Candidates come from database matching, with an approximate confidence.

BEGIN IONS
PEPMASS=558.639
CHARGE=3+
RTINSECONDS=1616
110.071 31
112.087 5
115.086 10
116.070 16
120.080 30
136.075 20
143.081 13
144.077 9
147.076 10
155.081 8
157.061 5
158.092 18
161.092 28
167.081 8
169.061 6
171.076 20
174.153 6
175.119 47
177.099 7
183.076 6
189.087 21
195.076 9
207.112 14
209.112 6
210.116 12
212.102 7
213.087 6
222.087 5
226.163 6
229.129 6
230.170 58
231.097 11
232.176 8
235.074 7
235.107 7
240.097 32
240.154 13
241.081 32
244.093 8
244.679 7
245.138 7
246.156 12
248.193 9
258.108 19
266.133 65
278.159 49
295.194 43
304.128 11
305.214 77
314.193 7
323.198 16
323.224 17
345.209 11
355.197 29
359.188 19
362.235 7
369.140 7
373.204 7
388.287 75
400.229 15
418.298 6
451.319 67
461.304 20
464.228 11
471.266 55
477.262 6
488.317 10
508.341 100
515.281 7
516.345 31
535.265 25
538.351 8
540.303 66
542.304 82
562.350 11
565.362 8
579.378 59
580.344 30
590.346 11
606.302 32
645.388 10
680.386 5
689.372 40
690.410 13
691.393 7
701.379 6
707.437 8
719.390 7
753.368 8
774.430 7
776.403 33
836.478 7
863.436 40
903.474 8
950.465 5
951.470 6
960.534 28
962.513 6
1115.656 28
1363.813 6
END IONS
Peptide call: M[Oxidation]K[TMTpro]EEEQAGK[TMTpro], firm, 99%
Modified residues: oxidation on M1, a TMTpro tag on K2 and a TMTpro tag on K9; Intensity explained: 23%; Cleavages seen: 7 of 8; From protein: RWD domain-containing protein 1 (Rwdd1, Q9CQK7); Protein positions: 170-178; Species: Mus musculus; Precursor neutral mass: 1672.895 Da; Order not fixed by the main ion series: M1-K2
Assigned peaks: y_2 (508.341), intact tag (305.214), y_1 (451.319), y_3 (579.378), b_2-64 (516.345), b_2 (580.344), b_3^2+ (355.197), y_4-17 (690.410), y_3-17 (562.350), b_3-64 (645.388), b_5-64 (903.474), y_4 (707.437), y_5 (836.478), b_4-64 (774.430), y_1^2+ (226.163)

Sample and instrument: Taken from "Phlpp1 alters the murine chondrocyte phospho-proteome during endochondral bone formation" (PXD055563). The sample was sourced from Mus musculus. Experimental condition: material: chondrocytes; extract: total protein (unenriched); fraction: 03. The digesting enzyme was trypsin. Which instrument? Orbitrap Fusion Lumos.